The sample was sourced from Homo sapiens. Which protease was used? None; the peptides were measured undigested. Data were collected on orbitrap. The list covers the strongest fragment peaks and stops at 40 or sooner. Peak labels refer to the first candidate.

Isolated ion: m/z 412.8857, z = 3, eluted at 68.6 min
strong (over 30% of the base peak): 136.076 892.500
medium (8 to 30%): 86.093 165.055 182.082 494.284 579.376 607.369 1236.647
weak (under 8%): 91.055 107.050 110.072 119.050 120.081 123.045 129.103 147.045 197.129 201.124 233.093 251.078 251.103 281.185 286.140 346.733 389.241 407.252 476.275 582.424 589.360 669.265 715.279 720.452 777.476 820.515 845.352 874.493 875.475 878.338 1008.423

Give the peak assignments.
182.082 = y1, 407.252 = b3, 494.284 = b4, 607.369 = b5, 720.452 = b6, 777.476 = b7, 389.241 = b7++, 892.500 = b8, 476.275 = b4-H2O, 589.360 = b5-H2O, 874.493 = b8-H2O, 875.475 = b8-NH3, 579.376 = a5, 1236.647 = precursor, 201.124 = int(SL), 286.140 = int(LGD), 110.072 = Imm-H, 136.076 = Imm-Y

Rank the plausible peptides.
RLHSLLGDYY (prob. 0.99)